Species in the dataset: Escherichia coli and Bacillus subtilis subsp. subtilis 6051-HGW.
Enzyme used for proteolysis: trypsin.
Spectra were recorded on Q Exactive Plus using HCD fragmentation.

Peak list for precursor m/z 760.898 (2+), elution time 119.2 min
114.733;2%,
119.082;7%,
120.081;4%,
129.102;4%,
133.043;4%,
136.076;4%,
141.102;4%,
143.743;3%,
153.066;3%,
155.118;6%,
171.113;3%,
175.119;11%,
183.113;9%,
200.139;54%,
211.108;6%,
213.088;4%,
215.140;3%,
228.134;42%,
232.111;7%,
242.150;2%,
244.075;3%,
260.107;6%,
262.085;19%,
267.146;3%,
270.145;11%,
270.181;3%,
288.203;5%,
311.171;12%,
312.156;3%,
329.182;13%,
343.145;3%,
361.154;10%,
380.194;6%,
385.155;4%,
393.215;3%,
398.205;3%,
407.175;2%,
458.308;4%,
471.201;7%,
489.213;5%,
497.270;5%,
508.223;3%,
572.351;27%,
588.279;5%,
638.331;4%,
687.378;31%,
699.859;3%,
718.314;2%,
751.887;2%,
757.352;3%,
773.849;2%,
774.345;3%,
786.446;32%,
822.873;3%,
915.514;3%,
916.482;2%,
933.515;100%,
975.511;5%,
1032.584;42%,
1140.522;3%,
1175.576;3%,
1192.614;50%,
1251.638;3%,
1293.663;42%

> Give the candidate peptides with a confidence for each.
{"NLTC(+57.02)VFVDNGLLR": 0.99}

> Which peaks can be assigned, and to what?
933.515 = y8+, 200.139 = a2+, 1192.614 = y10+, 1293.663 = y11+, 228.134 = b2+, 1032.584 = y9+, 786.446 = y7+, 687.378 = y6+, 572.351 = y5+, 262.085 = int(TC(+57.02)), 329.182 = b3+, 311.171 = b3-H2O+, 175.119 = y1+, 361.154 = int(TC(+57.02)V), 471.201 = b4-H2O+, 232.111 = int(C(+57.02)V-CO), 211.108 = b2-NH3+, 260.107 = int(C(+57.02)V), 489.213 = b4+, 288.203 = y2+, 588.279 = b5+, 120.081 = immonium F, 458.308 = y4+, 133.043 = immonium C(cam), 638.331 = y11-H2O++, 215.140 = int(LT), 343.145 = int(TC(+57.02)V-H2O), 312.156 = b3-NH3+, 508.223 = int(TC(+57.02)VF), 171.113 = int(GL), 244.075 = int(TC(+57.02)-H2O), 751.887 = precursor-H2O++, 407.175 = int(C(+57.02)VF), 916.482 = y8-NH3+

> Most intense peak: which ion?
The peak at m/z 933.515 is y8+: the last 8 residues (FVDNGLLR), charge 1+.

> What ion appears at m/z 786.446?
Peak m/z 786.446 -> y7+: the last 7 residues (VDNGLLR), charge 1+.

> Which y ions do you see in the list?
y1, y2, y4, y5, y6, y7, y8, y9, y10 and y11.